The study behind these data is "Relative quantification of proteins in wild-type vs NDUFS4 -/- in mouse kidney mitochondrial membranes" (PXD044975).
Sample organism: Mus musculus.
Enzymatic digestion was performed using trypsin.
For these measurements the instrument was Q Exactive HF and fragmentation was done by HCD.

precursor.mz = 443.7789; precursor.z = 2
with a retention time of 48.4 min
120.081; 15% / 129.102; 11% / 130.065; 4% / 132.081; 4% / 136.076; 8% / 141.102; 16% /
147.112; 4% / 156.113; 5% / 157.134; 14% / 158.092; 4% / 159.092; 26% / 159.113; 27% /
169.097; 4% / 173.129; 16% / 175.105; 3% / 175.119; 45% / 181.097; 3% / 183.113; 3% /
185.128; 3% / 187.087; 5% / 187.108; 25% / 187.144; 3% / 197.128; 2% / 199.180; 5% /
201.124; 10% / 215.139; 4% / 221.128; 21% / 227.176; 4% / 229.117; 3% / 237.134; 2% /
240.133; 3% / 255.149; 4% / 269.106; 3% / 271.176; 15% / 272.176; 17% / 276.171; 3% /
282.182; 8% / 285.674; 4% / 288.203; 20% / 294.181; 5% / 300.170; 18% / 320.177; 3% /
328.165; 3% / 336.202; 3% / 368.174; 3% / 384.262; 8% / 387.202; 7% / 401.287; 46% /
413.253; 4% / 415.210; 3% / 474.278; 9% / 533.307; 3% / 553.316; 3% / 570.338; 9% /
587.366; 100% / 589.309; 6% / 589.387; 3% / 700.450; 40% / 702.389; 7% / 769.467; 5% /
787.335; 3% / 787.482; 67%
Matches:
1) VSIWLLR (prob. 99%)
PTMs: none | Formula: C43H71N11O9 | Precursor mass error: -0.4 ppm | Share of listed intensity explained: 73% | Bonds covered: 6 of 6 | Measured neutral mass: 885.543 Da | Cleavage: one end was not made by the enzyme
Explained peaks: 175.119 (y1), 288.203 (y2), 401.287 (y3), 587.366 (y4), 700.450 (y5), 787.482 (y6), 187.108 (b2), 158.092 (y1-NH3), 271.176 (y2-NH3), 384.262 (y3-NH3), 570.338 (y4-NH3), 285.674 (y4-NH3²⁺), 769.467 (y6-H2O), 169.097 (b2-H2O), 282.182 (b3-H2O), 159.113 (a2), 173.129 (SI-CO internal), 183.113 (SI-H2O internal), 199.180 (LL-CO internal), 201.124 (SI internal), 227.176 (LL internal), 272.176 (IW-CO internal), 300.170 (IW internal), 387.202 (SIW internal), 413.253 (IWL internal), 159.092 (immonium W)